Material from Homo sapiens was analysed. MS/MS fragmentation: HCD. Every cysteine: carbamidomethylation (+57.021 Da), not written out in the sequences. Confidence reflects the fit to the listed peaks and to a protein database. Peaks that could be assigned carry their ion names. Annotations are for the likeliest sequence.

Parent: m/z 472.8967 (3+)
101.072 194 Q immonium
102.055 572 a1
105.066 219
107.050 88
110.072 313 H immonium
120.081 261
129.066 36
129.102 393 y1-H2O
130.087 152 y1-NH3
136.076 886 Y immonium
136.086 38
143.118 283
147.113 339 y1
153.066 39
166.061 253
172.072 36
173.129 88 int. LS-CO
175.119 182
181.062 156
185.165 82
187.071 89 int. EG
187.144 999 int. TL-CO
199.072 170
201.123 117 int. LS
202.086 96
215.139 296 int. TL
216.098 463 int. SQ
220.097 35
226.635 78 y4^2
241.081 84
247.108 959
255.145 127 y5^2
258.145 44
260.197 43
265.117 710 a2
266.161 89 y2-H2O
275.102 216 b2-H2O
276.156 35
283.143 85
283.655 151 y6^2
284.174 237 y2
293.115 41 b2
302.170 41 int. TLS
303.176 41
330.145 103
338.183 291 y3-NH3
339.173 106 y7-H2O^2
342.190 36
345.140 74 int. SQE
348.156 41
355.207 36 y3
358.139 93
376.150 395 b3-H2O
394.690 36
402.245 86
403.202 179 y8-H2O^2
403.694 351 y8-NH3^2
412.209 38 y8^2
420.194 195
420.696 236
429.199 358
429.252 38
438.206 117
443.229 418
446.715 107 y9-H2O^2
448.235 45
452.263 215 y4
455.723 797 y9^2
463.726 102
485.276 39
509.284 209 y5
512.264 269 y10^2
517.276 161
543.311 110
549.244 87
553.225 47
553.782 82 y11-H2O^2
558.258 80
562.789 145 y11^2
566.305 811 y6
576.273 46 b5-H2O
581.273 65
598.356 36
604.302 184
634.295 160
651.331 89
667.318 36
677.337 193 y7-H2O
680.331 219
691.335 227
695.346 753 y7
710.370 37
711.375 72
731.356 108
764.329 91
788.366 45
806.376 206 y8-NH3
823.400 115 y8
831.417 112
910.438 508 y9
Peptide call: EYTLSQEGGPAHK
Confidence in the match: 0.99
Formula: C61H93N17O22 | Theoretical neutral mass: 1415.6681 Da | Precursor error: +0.1 ppm | Intensity explained: 64% | Bonds covered: 11 of 12 | Species: Homo sapiens | Measured neutral mass: 1415.668 Da | Order not shown by the fragments: E1-Y2